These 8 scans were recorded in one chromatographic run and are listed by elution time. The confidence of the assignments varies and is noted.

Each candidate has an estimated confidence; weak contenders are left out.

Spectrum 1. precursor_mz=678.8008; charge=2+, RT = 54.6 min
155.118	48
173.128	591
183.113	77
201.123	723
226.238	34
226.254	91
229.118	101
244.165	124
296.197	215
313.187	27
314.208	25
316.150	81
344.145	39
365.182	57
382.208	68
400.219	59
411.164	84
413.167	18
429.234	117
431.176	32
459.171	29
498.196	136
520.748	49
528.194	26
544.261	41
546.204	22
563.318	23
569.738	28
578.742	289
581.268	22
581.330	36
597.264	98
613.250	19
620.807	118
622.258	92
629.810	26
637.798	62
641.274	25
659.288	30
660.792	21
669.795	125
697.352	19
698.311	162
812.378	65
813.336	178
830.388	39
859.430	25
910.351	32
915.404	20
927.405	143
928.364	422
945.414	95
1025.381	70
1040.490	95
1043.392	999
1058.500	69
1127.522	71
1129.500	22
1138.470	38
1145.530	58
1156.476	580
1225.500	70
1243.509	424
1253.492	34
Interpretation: LSLDDDTVSS[Phospho]PK
Confidence in the match: firm, 98%
Other candidates: none
Monoisotopic mass: 1355.5858 Da
Intensity explained: 84%
Assignments:
1043.392,y9
201.123,b2
173.128,a2
1156.476,y10
1243.509,y11
928.364,y8
578.742,y10++
296.197,b3-H2O
813.336,y7
698.311,y6
498.196,y4
669.795,prec-H2O++
244.165,y2
429.234,b4
229.118,int LD
597.264,y5
945.414,y9-H3PO4
622.258,y11++
411.164,y3
316.150,int SLD
183.113,b2-H2O
1225.500,y11-H2O
1025.381,y9-H2O
1058.500,y10-H3PO4
400.219,y4-H3PO4
1145.530,y11-H3PO4
544.261,b5
344.145,int LDD
830.388,y8-H3PO4
1138.470,y10-H2O
910.351,y8-H2O
431.176,int SLDD
659.288,b6
459.171,int LDDD
569.738,y10-H2O++
313.187,y3-H3PO4
629.810,prec-H3PO4++
314.208,b3
641.274,b6-H2O
613.250,y11-H2O++

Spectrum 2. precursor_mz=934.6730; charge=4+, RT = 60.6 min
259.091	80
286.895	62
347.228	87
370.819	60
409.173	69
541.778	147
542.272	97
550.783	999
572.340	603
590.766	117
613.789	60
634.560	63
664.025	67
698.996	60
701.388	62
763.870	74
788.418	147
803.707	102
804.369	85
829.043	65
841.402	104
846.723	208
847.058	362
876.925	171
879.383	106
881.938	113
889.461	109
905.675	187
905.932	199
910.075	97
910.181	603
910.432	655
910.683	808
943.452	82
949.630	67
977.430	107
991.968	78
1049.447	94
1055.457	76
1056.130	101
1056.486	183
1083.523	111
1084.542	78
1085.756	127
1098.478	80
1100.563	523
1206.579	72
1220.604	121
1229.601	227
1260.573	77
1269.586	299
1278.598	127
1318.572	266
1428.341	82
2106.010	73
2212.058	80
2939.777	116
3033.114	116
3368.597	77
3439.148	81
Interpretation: KKES[Phospho]STEEVKPSASIATEEVS[Phospho]EEPNTSEPQVTK
Confidence in the match: speculative, 35%
Other candidates: KKESS[Phospho]TEEVKPSASIATEEVS[Phospho]EEPNTSEPQVTK, speculative, 35%; KKESST[Phospho]EEVKPSASIATEEVS[Phospho]EEPNTSEPQVTK, speculative, 15%
Assignments, assuming the first:
550.783,y10++
910.683,prec-H3PO4++++ 2nd isotope
910.432,prec-H3PO4++++ isotope
572.340,y5
910.181,prec-H3PO4++++
1100.563,y10
1269.586,b23-H3PO4++
1318.572,b23++
1229.601,y11
1056.486,b19++
876.925,b16++
541.778,y10-H2O++
788.418,y7
1083.523,y10-NH3
889.461,y8
879.383,b23+++
841.402,b15++
542.272,y10-NH3++
347.228,y3
943.452,y17-H3PO4++
259.091,int EE
1098.478,b9
991.968,b18++
1055.457,b28+++
763.870,y14-H3PO4++
1206.579,y23-H3PO4++
701.388,y6
613.789,b10++

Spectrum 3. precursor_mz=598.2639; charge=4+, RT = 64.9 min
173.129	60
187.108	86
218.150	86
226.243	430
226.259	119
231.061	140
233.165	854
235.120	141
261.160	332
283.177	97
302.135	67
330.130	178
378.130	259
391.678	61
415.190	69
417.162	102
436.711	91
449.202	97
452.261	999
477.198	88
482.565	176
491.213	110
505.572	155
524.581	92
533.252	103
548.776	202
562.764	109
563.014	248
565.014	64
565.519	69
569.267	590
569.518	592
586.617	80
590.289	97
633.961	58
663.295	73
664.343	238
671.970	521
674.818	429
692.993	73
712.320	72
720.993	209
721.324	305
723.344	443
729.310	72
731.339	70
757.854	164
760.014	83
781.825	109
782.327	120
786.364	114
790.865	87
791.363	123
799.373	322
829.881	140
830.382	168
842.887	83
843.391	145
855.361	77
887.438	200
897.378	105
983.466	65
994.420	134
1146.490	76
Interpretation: LFDDVSTS[Phospho]PPASYHEPDPHAK
Confidence in the match: good, 85%
Other candidates: none
Monoisotopic mass: 2389.0264 Da
Intensity explained: 38%
Assignments:
452.261,y4
233.165,a2
723.344,y13++
674.818,y12++
261.160,b2
378.130,int FDD
664.343,y6
330.130,int DDV
482.565,y13+++
757.854,y14-H3PO4++
491.213,b4
417.162,int DDVS
477.198,int FDDV
218.150,y2
302.135,int DVS

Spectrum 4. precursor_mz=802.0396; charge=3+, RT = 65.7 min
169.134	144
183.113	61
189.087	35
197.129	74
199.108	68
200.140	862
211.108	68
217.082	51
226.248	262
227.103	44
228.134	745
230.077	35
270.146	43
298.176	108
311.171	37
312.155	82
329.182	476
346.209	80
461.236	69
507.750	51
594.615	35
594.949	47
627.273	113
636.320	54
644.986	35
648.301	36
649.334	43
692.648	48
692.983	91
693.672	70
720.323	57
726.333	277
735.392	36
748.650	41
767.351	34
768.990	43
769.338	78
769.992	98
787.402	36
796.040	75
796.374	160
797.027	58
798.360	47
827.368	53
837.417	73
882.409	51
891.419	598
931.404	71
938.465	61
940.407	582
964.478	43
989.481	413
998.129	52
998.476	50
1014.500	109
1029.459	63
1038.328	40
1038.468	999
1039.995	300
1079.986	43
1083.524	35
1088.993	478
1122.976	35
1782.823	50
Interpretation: NITPVPETEELS[Phospho]PNRADDQAK
Confidence in the match: good, 90%
Other candidates: none
Monoisotopic mass: 2403.0955 Da
Intensity explained: 79%
Assignments:
1038.468,y18++
200.140,a2
228.134,b2
891.419,y16-H3PO4++
940.407,y16++
1088.993,y19++
329.182,b3
989.481,y18-H3PO4++
1039.995,y19-H3PO4++
726.333,y19+++
796.374,prec-H2O+++ isotope
169.134,int PV-CO
1014.500,y9
298.176,int TPV
692.983,y18+++ isotope
312.155,b3-NH3
346.209,y3
796.040,prec-H2O+++
197.129,int PV
931.404,y16-H2O++
461.236,y4
199.108,int TP
211.108,b2-NH3
1029.459,y18-H2O++
827.368,y14++
507.750,y9++
692.648,y18+++
227.103,int PE
1079.986,y19-H2O++
311.171,b3-H2O
1083.524,y10-H3PO4

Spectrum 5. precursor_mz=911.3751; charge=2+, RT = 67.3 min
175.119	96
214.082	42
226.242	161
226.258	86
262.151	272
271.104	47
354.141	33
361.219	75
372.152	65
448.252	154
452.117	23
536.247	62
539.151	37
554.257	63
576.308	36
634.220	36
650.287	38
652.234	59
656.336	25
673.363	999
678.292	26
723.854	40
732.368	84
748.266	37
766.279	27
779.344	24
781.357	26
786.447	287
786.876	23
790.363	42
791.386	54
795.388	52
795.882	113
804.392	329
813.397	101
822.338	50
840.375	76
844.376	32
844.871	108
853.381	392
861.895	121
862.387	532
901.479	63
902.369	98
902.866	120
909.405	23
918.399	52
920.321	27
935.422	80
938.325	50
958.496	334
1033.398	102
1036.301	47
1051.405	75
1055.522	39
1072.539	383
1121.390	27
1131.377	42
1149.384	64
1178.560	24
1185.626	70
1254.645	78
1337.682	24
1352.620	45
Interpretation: SGS[Phospho]GTS[Phospho]LNGDLPQSVSR
Confidence in the match: good, 85%
Other candidates: S[Phospho]GSGTS[Phospho]LNGDLPQSVSR, speculative, 10%
Monoisotopic mass: 1820.7343 Da
Intensity explained: 63%
Assignments, assuming the first:
673.363,y6
862.387,prec-H3PO4++
1072.539,y10
958.496,y9
786.447,y7
262.151,y2
448.252,y4
902.866,prec-NH3++
902.369,prec-H2O++
175.119,y1
1254.645,y12-H3PO4
1051.405,b11-H3PO4
361.219,y3
1185.626,y11
372.152,b5-H3PO4
1149.384,b11
901.479,y8
652.234,b7-H3PO4
938.325,b10-H3PO4
271.104,b4-H3PO4
1036.301,b10
1352.620,y12
214.082,b3-H3PO4
790.363,y15-H3PO4++
1131.377,b11-H2O
539.151,b6-H3PO4
576.308,y5
766.279,b8-H3PO4
1121.390,a11
656.336,y6-NH3
452.117,b5-H2O

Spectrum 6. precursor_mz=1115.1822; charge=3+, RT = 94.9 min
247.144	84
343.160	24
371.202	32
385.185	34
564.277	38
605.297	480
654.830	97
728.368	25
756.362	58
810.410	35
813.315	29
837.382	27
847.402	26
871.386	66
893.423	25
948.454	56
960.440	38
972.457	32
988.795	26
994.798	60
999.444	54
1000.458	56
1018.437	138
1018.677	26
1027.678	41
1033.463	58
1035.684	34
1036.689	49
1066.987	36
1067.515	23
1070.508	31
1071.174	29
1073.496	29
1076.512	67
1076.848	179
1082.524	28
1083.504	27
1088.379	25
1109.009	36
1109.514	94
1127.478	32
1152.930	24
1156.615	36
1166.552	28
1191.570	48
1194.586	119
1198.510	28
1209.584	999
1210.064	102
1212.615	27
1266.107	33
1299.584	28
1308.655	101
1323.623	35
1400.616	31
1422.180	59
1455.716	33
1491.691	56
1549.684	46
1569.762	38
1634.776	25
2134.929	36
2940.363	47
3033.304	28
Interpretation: FVSS[Phospho]PTNLSNATTSASENFVPLQDQEQHSK
Confidence in the match: fair, 80%
Other candidates: FVS[Phospho]SPTNLSNATTSASENFVPLQDQEQHSK, speculative, 20%
Assignments, assuming the first:
1209.584,y10
605.297,y10++
1308.655,y11
654.830,y11++
1109.514,prec-NH3+++
247.144,b2
871.386,y7
1422.180,y26++
756.362,y6
999.444,y8
1191.570,y10-H2O
1569.762,y13
1109.009,y20++
2134.929,b20
1266.107,y23++
1455.716,y12
371.202,y3
972.457,y17++
1127.478,b10
1400.616,b13
813.315,b7
1073.496,y19++
1198.510,b11
1082.524,prec-H3PO4+++
728.368,y12++
893.423,y15++

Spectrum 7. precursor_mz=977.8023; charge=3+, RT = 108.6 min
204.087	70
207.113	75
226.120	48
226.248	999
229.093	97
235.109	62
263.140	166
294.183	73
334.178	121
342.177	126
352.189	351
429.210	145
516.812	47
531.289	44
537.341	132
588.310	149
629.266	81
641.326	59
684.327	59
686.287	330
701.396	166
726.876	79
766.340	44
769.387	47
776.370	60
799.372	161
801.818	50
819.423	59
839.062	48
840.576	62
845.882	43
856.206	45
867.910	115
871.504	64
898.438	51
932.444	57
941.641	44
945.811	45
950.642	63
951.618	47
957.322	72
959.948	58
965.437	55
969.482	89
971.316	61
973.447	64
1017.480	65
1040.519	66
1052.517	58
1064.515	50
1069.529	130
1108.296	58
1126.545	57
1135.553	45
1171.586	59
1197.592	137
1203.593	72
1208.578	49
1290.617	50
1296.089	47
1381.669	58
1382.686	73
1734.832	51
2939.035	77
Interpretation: NNLSPSASQGIGAPSPYSYAAVLGSSLS[Phospho]R
Confidence in the match: tentative, 50%
Other candidates: NNLSPSASQGIGAPSPYSYAAVLGSS[Phospho]LSR, speculative, 25%; NNLSPSASQGIGAPSPYSYAAVLGS[Phospho]SLSR, speculative, 20%
Assignments, assuming the first:
686.287,y6
701.396,y7-H3PO4
799.372,y7
588.310,y6-H3PO4
429.210,b4
1197.592,b13
1069.529,b11
342.177,b3
867.910,y16++
229.093,b2
969.482,y9
629.266,y5
726.876,y14-H3PO4++
1203.593,y11
1040.519,y10
871.504,y9-H3PO4
684.327,b7
1052.517,b11-NH3
1381.669,b15
1126.545,b12
1734.832,y16
898.438,y8
1290.617,y12
226.120,int GAP
531.289,y5-H3PO4

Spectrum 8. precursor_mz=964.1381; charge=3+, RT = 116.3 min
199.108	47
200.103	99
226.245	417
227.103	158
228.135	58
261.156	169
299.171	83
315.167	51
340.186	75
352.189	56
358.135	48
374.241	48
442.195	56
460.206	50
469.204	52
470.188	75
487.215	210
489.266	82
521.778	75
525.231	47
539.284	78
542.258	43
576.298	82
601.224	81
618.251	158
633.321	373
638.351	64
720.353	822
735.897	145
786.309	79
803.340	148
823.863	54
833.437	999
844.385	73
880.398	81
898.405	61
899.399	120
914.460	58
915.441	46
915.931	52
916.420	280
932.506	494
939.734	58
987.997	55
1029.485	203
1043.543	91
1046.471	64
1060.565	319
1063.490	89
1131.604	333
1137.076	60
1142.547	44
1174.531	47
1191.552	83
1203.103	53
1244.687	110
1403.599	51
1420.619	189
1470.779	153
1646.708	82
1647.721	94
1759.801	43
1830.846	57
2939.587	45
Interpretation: GDSNLMGQLFQNDPELAQVISGSDLNK
Confidence in the match: firm, 99%
Other candidates: none
Monoisotopic mass: 2889.3815 Da
Intensity explained: 84%
Assignments:
833.437,y8
720.353,y7
932.506,y9
633.321,y6
1131.604,y11
1060.565,y10
916.420,b9
487.215,b5
1420.619,b13
261.156,y2
227.103,int PE
618.251,b6
1470.779,y14
803.340,b8
735.897,y14++
899.399,b9-NH3
1244.687,y12
200.103,int AQ
1647.721,b15 isotope
1043.543,y10-NH3
1063.490,b10
1191.552,b11
299.171,int GQL
576.298,y5
1646.708,b15
489.266,y4
601.224,b6-NH3
786.309,b8-NH3
539.284,int PELAQ
340.186,int PEL
470.188,b5-NH3
521.778,y10-H2O++
1046.471,b10-NH3
638.351,int PELAQV
898.405,b9-H2O
1137.076,y21++
228.135,int NL
914.460,y17++
1830.846,b17
987.997,y18++
469.204,b5-H2O
315.167,int SNL
1403.599,b13-NH3
374.241,y3
358.135,int QND
199.108,int PE-CO
1174.531,b11-NH3
1759.801,b16

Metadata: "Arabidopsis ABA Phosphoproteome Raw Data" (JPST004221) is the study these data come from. This one is from Arabidopsis thaliana. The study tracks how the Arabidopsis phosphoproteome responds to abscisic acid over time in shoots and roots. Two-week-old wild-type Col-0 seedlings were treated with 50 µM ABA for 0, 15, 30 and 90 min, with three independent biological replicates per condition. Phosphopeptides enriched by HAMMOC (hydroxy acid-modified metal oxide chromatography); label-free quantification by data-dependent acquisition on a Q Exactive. The sample: strain: Col-0; genotype: wild type; material: root; treatment: abscisic acid (ABA); dose: 50 µM; time: 0 min; extract: phosphopeptide enrichment (HAMMOC). Digestion protease: trypsin. Instrument: Q Exactive; fragmentation: HCD.